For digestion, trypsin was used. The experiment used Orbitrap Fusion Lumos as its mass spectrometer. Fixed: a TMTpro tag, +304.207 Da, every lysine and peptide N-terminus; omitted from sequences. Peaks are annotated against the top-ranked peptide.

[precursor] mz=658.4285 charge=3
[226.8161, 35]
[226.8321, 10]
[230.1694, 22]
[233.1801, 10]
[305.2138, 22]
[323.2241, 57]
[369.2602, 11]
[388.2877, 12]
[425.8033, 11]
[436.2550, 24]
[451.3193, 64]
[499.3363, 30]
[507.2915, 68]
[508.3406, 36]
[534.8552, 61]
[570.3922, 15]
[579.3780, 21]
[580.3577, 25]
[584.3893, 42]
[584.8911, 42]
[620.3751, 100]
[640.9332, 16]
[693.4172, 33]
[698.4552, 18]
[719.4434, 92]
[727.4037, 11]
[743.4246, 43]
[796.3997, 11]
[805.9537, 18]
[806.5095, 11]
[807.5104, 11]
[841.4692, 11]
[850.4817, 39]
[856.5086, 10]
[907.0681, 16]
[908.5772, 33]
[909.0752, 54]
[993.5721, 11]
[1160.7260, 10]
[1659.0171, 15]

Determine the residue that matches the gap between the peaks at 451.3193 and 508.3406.
Between the peaks lies a gap of 57.0213, matching glycine (G), for which the residue mass is 57.0215.

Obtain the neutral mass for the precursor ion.
The neutral mass is 1972.264 Da, from (m/z − 1.00728) × 3.

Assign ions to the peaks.
y1 +K 451.3193
y2 +G 508.3406
y3 +A 579.3780
y4 +N 693.4172
y5 +I 806.5095
b1²⁺ +K 369.2602
b2²⁺ +I 425.8033
b3²⁺ +F 499.3363
b4²⁺ +A 534.8552
b5²⁺ +V 584.3893
b6²⁺ +I 640.9332
whole tag 305.2138
b5²⁺ isotope 584.8911
y5 isotope 807.5104

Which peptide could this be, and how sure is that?
KIFAVINAGK
Probability: 0.99

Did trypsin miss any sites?
Yes, 1; the enzyme did not cut after K1.

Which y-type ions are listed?
y1, y2, y3, y4 and y5.

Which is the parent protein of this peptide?
Uncharacterized protein (Bd1103, Q6MNX4), residues 96 to 105.

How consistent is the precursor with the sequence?
Calculation gives m/z 658.4291, hence an error of -0.9 ppm.